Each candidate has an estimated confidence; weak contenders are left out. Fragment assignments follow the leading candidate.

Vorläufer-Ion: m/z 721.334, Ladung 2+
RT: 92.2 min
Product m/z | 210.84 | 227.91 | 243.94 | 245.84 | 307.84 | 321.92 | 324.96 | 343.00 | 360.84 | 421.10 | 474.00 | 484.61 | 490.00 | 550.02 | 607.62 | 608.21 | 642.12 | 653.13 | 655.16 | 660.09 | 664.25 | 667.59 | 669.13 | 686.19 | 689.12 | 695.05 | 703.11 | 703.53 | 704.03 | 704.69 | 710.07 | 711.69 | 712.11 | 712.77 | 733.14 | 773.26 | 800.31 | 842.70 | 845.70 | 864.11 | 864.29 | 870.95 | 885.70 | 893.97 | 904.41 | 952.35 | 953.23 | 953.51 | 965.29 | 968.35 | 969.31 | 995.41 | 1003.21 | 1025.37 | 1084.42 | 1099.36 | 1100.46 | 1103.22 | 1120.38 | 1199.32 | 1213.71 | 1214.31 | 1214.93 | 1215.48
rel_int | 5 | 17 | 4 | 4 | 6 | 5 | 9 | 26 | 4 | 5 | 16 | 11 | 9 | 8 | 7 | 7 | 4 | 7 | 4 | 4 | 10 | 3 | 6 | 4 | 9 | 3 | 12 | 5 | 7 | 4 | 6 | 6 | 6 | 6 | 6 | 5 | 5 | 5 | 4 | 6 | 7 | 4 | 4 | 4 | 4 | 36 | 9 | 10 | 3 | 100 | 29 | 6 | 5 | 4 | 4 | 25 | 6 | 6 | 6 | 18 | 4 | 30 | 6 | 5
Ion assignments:
m/z 321.92: y2
m/z 421.10: y3
m/z 669.13: y5
m/z 800.31: y6
m/z 968.35: y8
m/z 484.61: y8++
m/z 1099.36: y9
m/z 1214.31: y10
m/z 607.62: y10++
m/z 664.25: y11++
m/z 227.91: b2
m/z 343.00: b3
m/z 474.00: b4
m/z 642.12: b6
m/z 773.26: b7
m/z 1120.38: b10
m/z 210.84: b2-NH3
m/z 324.96: b3-H2O
m/z 1003.21: b9-H2O
m/z 1103.22: b10-NH3
m/z 712.11: precursor-H2O++
m/z 969.31: y8 isotope
m/z 1100.46: y9 isotope
Likeliest peptide: NLDMPAMTM(ox)VFR (0.65); alternatively NLDMPAM(ox)TMVFR (0.30)

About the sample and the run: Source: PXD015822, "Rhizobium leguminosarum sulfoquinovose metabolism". In terms of species, the sample is from Rhizobium cf. leguminosarum. Conditions of this sample: material: whole cell lysate; treatment: sulfoquinovose. Digestion was done with trypsin. The instrument in this experiment was LTQ Orbitrap Elite; ions were fragmented by CID. Low-resolution MS/MS; allow 0.5 m/z on fragment masses.